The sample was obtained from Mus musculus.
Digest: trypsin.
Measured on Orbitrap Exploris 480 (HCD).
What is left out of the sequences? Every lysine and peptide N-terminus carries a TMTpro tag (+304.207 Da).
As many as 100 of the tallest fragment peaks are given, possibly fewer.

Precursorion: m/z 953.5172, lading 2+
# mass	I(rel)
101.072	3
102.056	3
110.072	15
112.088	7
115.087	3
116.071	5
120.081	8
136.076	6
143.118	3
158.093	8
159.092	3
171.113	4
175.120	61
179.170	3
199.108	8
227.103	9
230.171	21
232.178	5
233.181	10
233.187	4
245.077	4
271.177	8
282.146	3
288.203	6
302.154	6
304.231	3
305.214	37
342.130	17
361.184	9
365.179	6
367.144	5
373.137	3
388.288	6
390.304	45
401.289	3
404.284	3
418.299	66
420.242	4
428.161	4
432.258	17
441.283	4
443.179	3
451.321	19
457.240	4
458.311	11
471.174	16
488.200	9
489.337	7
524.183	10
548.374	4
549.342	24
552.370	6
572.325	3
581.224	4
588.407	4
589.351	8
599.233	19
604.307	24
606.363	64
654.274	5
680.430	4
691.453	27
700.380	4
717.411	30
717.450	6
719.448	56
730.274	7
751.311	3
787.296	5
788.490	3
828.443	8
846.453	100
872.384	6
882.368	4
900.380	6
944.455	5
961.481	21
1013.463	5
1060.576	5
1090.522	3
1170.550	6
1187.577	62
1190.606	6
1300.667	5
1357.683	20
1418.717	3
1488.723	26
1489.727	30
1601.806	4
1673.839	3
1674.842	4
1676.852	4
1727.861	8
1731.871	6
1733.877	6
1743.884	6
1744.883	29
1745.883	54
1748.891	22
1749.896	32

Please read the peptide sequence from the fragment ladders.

A neutral mass of 1905.020 Da follows from the precursor at m/z 953.5172 with charge 2+.

For the y series, read from the C-terminus and start from water plus a proton (19.018):
y1 175.120: +156.102 = R
y2 288.203: +113.083 = L/I
y3 401.289: +113.086 = L/I
y4 458.311: +57.022 = G
y5 589.351: +131.040 = M
y6 717.411: +128.060 = Q
y7 846.453: +129.042 = E
y8 961.481: +115.028 = D
y9 1090.522: +129.041 = E
y10 1187.577: +97.055 = P
y11 1300.667: +113.090 = L/I
y12 1357.683: +57.016 = G
y13 1488.723: +131.040 = M
Remaining mass between the last y ion and MH+: 417.30 = L/I with the terminal +304.21

From the N-terminus, the b series, with one proton (1.007) as its origin:
b1 418.299: +417.292 = L/I with the terminal +304.21
b2 549.342: +131.043 = M
b3 606.363: +57.021 = G
b4 719.448: +113.085 = L/I
b 1060.576: +341.128 = residues not identified by this step

The peptide comes out as IMGIPEDEQMGLLR, calculated mass 1905.002 Da. Note that the steps do not separate L from I.

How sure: 0.99
Matched peaks: 101.072 immonium Q, 102.056 immonium E, 112.088 immonium R-NH3, 143.118 internal GI-CO, 158.093 y1-NH3, 171.113 internal GI, 175.120 y1, 199.108 internal PE-CO, 227.103 internal PE, 245.077 internal ED, 271.177 y2-NH3, 288.203 y2, 302.154 internal MGI, 305.214 cleaved tag, 342.130 internal PED, 373.137 internal DEQ, 390.304 a1, 401.289 y3, 418.299 b1, 441.283 y4-NH3, 458.311 y4, 471.174 internal PEDE, 549.342 b2, 572.325 y5-NH3, 589.351 y5, 599.233 internal PEDEQ, 606.363 b3, 691.453 a4, 700.380 y6-NH3, 717.411 y6, 719.448 b4, 730.274 internal PEDEQM, 828.443 y7-H2O, 846.453 y7, 944.455 y8-NH3, 961.481 y8, 1060.576 b7, 1090.522 y9, 1170.550 y10-NH3, 1187.577 y10, 1300.667 y11, 1357.683 y12, 1488.723 y13, 1489.727 y13+i, 1601.806 b12-NH3